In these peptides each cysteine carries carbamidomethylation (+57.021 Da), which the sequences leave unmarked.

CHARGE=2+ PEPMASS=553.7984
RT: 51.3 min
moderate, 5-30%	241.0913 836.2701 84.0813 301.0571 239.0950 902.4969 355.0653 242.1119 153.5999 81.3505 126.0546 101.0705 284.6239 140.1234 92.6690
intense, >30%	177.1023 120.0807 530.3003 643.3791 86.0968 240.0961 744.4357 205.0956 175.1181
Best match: GFGTTIGNALR, 99%
PTMs: none | Calculated monoisotopic mass: 1105.5880 Da | Mass error: -5.2 ppm | Matched intensity: 56% | Cleavages seen: 5 of 10 | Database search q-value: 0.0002 | Organism: Nitrospira moscoviensis | Measured neutral mass: 1105.582 Da
Annotated peaks:
y1: 175.12
y5: 530.30
y6: 643.38
y7: 744.44
y9: 902.50
b2: 205.10
a2: 177.10
imm(L/I): 86.10
imm(F): 120.08

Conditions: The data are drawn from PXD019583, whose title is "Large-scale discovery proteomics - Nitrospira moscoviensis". Species of origin: Nitrospira moscoviensis. Digestion was done with trypsin. Acquired on Q Exactive.